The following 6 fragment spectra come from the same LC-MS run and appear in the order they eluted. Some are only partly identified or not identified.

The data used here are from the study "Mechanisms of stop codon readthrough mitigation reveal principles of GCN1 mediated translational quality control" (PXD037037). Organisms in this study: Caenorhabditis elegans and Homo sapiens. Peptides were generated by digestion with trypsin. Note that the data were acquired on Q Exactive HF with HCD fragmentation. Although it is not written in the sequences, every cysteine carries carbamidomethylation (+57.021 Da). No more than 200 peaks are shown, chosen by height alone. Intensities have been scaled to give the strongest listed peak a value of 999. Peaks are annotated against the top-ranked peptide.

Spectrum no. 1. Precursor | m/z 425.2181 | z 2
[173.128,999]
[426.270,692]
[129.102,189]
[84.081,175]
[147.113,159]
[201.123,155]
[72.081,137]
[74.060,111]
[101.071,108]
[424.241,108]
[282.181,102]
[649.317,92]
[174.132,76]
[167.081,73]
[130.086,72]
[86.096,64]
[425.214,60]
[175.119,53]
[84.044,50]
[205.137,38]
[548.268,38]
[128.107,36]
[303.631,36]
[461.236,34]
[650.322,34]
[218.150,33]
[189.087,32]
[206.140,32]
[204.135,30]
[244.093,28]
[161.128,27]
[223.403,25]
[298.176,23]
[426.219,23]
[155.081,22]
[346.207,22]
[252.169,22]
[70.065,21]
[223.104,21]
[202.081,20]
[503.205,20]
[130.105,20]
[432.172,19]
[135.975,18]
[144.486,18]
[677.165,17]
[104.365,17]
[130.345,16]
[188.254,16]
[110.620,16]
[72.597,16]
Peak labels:
a(2)	173.128
y(1)-H2O	129.102
K-NH3 immonium	84.081
y(1)	147.113
b(2)	201.123
V immonium	72.081
a(1)	74.060
Q immonium	101.071
y(6)	649.317
a(2) isotope	174.132
y(1)-NH3	130.086
Q-NH3 immonium	84.044
y(5)	548.268
y(4)	461.236
y(6) isotope	650.322
y(2)	218.150
int. TS	189.087
int. DQ	244.093
y(3)	346.207
y(1)-H2O isotope	130.105
int. TSDQ	432.172
Interpretation: TVTSDQAK
Confidence: 99%

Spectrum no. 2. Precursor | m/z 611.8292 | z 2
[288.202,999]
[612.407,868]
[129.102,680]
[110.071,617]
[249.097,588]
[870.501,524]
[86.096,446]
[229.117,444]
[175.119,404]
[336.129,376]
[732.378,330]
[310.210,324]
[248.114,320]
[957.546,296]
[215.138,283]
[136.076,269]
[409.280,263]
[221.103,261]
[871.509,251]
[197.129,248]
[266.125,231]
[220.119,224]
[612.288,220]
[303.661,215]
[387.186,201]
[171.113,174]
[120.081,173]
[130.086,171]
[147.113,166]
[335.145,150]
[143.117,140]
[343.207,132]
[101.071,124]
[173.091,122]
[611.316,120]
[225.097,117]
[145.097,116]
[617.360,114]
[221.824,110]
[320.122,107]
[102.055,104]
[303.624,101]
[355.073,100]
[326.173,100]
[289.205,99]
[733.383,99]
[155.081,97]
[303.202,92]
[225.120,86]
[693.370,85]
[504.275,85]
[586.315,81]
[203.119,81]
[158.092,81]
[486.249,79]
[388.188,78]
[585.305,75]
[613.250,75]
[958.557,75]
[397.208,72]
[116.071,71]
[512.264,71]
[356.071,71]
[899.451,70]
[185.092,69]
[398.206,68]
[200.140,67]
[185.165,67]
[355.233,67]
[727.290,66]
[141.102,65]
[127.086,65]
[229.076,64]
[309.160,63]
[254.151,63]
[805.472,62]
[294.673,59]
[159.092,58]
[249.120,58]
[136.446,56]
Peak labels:
y(2)	288.202
H immonium	110.071
b(2)-NH3	249.097
y(8)	870.501
L/I immonium	86.096
int. DL	229.117
y(1)	175.119
b(3)-NH3	336.129
b(2)-H2O	248.114
y(9)	957.546
int. LT	215.138
y(8) isotope	871.509
int. LT-H2O	197.129
b(2)	266.125
b(3)-H2O	335.145
a(1)	101.071
int. HS	225.097
y(5)	617.360
y(2) isotope	289.205
int. PG	155.081
y(4)	504.275
y(1)-NH3	158.092
y(9) isotope	958.557
int. SP	185.092
int. PG-CO	127.086
int. PGV	254.151
b(2)-H2O isotope	249.120
Interpretation: QHSPGVLTDLR
Confidence: 99%

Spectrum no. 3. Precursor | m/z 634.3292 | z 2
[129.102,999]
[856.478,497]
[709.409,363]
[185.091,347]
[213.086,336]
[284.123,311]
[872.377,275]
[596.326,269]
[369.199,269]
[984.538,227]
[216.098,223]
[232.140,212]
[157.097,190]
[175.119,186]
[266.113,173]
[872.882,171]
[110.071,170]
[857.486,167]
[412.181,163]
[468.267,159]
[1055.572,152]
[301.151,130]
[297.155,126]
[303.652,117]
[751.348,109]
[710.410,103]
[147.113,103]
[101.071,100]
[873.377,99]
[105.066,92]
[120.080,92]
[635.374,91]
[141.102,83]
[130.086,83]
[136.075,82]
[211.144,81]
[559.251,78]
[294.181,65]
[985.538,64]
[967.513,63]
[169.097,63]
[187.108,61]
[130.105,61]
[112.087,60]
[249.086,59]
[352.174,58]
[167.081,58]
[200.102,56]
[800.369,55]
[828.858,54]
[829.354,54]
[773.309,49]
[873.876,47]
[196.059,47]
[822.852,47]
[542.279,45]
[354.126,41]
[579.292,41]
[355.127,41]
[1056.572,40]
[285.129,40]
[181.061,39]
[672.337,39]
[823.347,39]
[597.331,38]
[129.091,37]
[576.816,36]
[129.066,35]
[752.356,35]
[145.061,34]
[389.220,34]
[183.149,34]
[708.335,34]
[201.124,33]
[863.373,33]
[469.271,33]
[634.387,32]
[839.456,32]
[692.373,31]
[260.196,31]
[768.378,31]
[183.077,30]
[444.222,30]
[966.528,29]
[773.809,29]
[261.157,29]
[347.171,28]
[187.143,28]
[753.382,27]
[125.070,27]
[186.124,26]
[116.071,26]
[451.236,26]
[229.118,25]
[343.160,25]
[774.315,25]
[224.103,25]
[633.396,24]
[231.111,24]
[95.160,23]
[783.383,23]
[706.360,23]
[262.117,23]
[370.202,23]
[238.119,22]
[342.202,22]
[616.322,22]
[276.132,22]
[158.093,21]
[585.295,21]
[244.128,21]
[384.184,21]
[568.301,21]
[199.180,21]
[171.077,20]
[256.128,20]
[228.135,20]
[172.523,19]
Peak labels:
y(7)	856.478
y(6)	709.409
a(2)	185.091
b(2)	213.086
b(3)	284.123
y(5)	596.326
y(3)	369.199
y(8)	984.538
y(2)	232.140
y(1)	175.119
b(3)-H2O	266.113
H immonium	110.071
y(7) isotope	857.486
b(4)	412.181
y(4)	468.267
y(9)	1055.572
int. PAQ	297.155
y(6) isotope	710.410
Q immonium	101.071
F immonium	120.080
int. PA-CO	141.102
b(5)	559.251
y(8) isotope	985.538
y(8)-NH3	967.513
int. PA	169.097
R-NH3 immonium	112.087
y(3)-NH3	352.174
int. AQ	200.102
y(9) isotope	1056.572
b(3) isotope	285.129
b(6)	672.337
y(5) isotope	597.331
y(10)++	576.816
int. QFL	389.220
y(4) isotope	469.271
y(7)-NH3	839.456
int. PAQF	444.222
int. FL	261.157
int. AQF	347.171
y(4)-NH3	451.236
y(3) isotope	370.202
int. QF	276.132
y(1)-NH3	158.093
a(4)	384.184
y(10)-NH3++	568.301
a(3)	256.128
int. QV	228.135
Interpretation: DPAQFLQVHGR
Confidence: 99%

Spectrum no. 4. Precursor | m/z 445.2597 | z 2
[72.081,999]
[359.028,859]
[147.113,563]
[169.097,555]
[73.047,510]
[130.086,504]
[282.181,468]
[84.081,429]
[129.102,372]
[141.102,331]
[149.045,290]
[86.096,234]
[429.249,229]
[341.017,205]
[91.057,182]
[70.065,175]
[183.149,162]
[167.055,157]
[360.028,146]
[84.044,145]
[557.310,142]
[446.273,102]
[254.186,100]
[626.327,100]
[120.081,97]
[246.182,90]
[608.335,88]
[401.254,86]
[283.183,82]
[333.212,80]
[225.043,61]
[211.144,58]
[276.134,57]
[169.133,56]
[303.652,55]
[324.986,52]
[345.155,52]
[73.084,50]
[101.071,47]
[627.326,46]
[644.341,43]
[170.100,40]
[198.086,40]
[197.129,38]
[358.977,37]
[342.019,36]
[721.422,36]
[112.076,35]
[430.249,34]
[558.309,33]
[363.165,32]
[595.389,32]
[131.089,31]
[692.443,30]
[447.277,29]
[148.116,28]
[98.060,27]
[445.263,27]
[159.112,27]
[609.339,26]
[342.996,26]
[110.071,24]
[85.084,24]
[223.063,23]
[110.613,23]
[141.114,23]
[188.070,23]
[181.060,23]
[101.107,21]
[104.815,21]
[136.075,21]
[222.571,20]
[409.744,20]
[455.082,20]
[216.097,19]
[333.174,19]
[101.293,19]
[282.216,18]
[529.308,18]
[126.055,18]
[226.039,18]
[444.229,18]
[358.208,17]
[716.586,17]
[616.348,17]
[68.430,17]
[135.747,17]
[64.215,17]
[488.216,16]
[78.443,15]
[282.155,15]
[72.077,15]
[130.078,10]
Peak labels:
V immonium	72.081
y(1)	147.113
y(1)-NH3	130.086
K-NH3 immonium	84.081
y(1)-H2O	129.102
L/I immonium	86.096
b(4)	429.249
P immonium	70.065
a(2)	183.149
Q-NH3 immonium	84.044
b(5)	557.310
F immonium	120.081
a(4)	401.254
y(3)	333.212
b(2)	211.144
V immonium isotope	73.084
Q immonium	101.071
b(4) isotope	430.249
b(5) isotope	558.309
y(1)-NH3 isotope	131.089
y(1) isotope	148.116
precursor++	445.263
K-NH3 immonium isotope	85.084
K immonium	101.107
b(3)	358.208
Interpretation: IPFAQVSK
Confidence: 30%
Competing matches: IPFAQSVK (prob. 15%)
Two adjacent residues could be the other way round.

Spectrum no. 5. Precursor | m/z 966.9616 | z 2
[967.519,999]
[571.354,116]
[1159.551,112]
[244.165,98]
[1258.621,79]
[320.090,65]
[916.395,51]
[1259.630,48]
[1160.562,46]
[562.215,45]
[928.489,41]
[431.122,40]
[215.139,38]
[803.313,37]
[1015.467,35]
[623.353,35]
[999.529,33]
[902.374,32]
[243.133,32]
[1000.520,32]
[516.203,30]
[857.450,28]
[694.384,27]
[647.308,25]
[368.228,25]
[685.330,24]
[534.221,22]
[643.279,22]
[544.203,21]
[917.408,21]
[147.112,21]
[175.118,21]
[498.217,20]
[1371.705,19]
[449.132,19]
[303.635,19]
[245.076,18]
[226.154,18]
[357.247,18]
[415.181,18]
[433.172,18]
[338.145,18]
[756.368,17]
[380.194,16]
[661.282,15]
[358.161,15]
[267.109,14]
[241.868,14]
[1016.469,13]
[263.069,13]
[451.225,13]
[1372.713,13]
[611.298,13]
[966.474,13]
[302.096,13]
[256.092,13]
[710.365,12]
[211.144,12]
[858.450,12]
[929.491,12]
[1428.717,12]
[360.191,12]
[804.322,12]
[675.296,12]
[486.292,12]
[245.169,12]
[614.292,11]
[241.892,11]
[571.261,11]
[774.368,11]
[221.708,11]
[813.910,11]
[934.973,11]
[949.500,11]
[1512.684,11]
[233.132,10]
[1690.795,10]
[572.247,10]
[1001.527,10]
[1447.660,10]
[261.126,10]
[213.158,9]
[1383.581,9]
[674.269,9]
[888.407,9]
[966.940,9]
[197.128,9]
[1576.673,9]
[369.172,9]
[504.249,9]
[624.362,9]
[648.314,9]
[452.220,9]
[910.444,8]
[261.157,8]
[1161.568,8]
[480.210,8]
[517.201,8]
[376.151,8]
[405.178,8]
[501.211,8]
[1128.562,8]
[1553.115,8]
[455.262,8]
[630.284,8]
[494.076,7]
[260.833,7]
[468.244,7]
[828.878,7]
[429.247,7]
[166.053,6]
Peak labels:
y(10)	1159.551
y(2)	244.165
y(11)	1258.621
int. GDM[Oxidation]	320.090
b(8)-H2O	916.395
y(11) isotope	1259.630
y(10) isotope	1160.562
b(5)	562.215
y(8)	928.489
a(2)	215.139
y(5)	623.353
y(9)	999.529
b(2)	243.133
y(7)	857.450
y(6)	694.384
a(6)	647.308
a(5)	534.221
b(5)-H2O	544.203
y(1)	147.112
b(5)-CH4SO	498.217
y(12)	1371.705
int. EGDM[Oxidation]	449.132
y(2)-H2O	226.154
y(3)	357.247
b(4)	415.181
int. GDM[Oxidation]I	433.172
int. AHE	338.145
b(7)-H2O	756.368
int. HEL	380.194
int. HE	267.109
int. DM[Oxidation]	263.069
int. AHEL	451.225
y(12) isotope	1372.713
b(6)-CH4SO	611.298
int. EGD	302.096
b(7)-CH4SO	710.365
int. LP	211.144
y(7) isotope	858.450
y(8) isotope	929.491
int. M[Oxidation]IV	360.191
b(6)	675.296
y(4)	486.292
y(2) isotope	245.169
b(7)	774.368
b(14)-CH4SO	1512.684
int. M[Oxidation]I-CO	233.132
y(15)	1690.795
int. M[Oxidation]I	261.126
int. IV	213.158
b(14)	1576.673
y(5) isotope	624.362
a(6) isotope	648.314
y(10) 2nd isotope	1161.568
int. DM[Oxidation]I	376.151
int. YAHE	501.211
Interpretation: IEGDM[Oxidation]IVCAAYAHELPK
Confidence: 99%

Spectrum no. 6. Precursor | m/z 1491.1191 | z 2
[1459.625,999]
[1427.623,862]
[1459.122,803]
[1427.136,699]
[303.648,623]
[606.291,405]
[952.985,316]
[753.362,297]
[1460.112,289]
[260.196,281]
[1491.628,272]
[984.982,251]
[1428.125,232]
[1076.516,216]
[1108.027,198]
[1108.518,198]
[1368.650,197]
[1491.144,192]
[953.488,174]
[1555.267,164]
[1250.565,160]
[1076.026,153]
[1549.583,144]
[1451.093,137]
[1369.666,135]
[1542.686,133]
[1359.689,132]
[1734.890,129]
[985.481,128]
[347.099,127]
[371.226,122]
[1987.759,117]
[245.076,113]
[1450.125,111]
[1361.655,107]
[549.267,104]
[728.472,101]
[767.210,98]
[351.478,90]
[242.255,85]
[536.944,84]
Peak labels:
precursor-CH4SO++ isotope	1459.625
precursor-CH4SO++	1459.122
y(5)	606.291
y(16)-CH4SO++	952.985
y(6)	753.362
y(2)	260.196
y(16)++	984.982
y(18)++	1108.027
y(11)	1368.650
y(16)-CH4SO++ isotope	953.488
b(13)-CH4SO	1549.583
y(14)	1734.890
y(16)++ isotope	985.481
int. GCE	347.099
y(3)-H2O	371.226
y(4)	549.267
b(6)	767.210
Interpretation: [Acetyl]-MEDSM[Oxidation]DMDM[Oxidation]SPLRPQNYLFGCELK
Confidence: 50%
Competing matches: [Acetyl]-M[Oxidation]EDSMDMDM[Oxidation]SPLRPQNYLFGCELK (prob. 30%)
The peaks do not settle the modification site.